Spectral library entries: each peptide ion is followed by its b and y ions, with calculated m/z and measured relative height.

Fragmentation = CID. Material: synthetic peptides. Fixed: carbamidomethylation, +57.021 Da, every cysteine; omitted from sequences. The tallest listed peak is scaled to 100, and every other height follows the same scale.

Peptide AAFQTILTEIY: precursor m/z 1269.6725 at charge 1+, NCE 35
    519.2562|1 b5
    632.3402|3 b6
    638.3396|2 y5
    745.4243|9 b7
    846.4720|6 b8
    975.5146|48 b9
    1088.5986|100 b10

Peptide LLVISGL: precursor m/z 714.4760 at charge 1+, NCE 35
    227.1754|24 b2
    276.1554|9 y3
    326.2438|79 b3
    389.2395|55 y4
    439.3279|71 b4
    488.3079|29 y5
    526.3599|74 b5
    583.3813|100 b6
    601.3920|9 y6

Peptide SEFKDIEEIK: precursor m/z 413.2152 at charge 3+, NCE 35
    147.1128|1 y1
    217.0819|26 b2
    260.1969|8 y2
    360.6818|1 b6^2+
    389.2395|5 y3
    437.7477|3 y7^2+
    489.7244|3 b8^2+
    511.2819|100 y8^2+
    518.2820|8 y4
    575.8032|6 y9^2+
    607.2722|2 b5
    720.3563|1 b6
    746.3931|3 y6

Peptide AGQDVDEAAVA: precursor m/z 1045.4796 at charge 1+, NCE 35
    471.2198|1 b5
    586.2467|2 b6
    715.2893|2 b7
    786.3264|11 b8
    857.3635|42 b9
    917.4211|1 y9
    956.4319|100 b10

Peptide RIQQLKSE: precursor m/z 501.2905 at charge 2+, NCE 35
    148.0604|3 y1
    235.0925|25 y2
    363.1874|15 y3
    384.2480|5 b6^2+
    398.2510|17 b3
    423.2400|7 y7^2+
    427.7640|61 b7^2+
    476.2715|6 y4
    526.3096|26 b4
    604.3301|2 y5
    639.3937|100 b5
    732.3887|1 y6
    767.4886|78 b6

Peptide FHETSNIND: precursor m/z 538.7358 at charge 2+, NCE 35
    248.0877|43 y2
    285.1346|2 b2
    361.1718|10 y3
    415.1956|30 b7^2+
    465.2016|8 y8^2+
    472.2170|70 b8^2+
    475.2147|5 y4
    515.2249|12 b4
    602.2569|8 b5
    716.2998|18 b6
    792.3370|2 y7
    829.3839|100 b7
    943.4268|5 b8

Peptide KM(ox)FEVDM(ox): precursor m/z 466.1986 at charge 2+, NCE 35
    166.0532|21 y1
    276.1376|7 b2
    281.0802|76 y2
    380.1486|18 y3
    383.6756|3 b6^2+
    423.2061|9 b3
    509.1912|5 y4
    552.2487|30 b4
    651.3171|100 b5
    656.2596|7 y5
    766.3440|53 b6

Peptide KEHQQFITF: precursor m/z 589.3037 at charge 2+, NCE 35
    166.0863|1 y1
    258.1448|2 b2
    267.1339|49 y2
    380.2180|3 y3
    395.2037|10 b3
    399.6983|8 b6^2+
    456.2403|42 b7^2+
    506.7642|100 b8^2+
    523.2623|8 b4
    527.2864|4 y4
    651.3209|10 b5
    655.3450|4 y5
    783.4036|5 y6
    798.3893|14 b6
    911.4734|75 b7
    920.4625|5 y7
    1012.5211|3 b8

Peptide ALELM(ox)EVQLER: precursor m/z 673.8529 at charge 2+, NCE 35
    304.1616|34 y2
    314.1711|16 b3
    387.2112|2 y6^2+
    417.2456|62 y3
    427.2551|18 b4
    460.7289|3 y7^2+
    517.2710|20 y8^2+
    545.3042|100 y4
    574.2905|27 b5
    581.7922|33 y9^2+
    638.3343|11 y10^2+
    644.3726|38 y5
    703.3331|21 b6
    773.4152|61 y6
    802.4015|59 b7
    920.4506|76 y7
    930.4601|43 b8
    1033.5347|50 y8
    1043.5442|36 b9
    1162.5773|20 y9
    1172.5868|46 b10

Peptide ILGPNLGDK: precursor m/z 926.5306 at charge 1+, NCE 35
    319.1612|3 y3
    432.2453|10 y4
    495.2926|8 b5
    546.2882|4 y5
    608.3766|12 b6
    643.3409|26 y6
    665.3981|6 b7
    700.3624|100 y7
    780.4250|19 b8
    813.4465|13 y8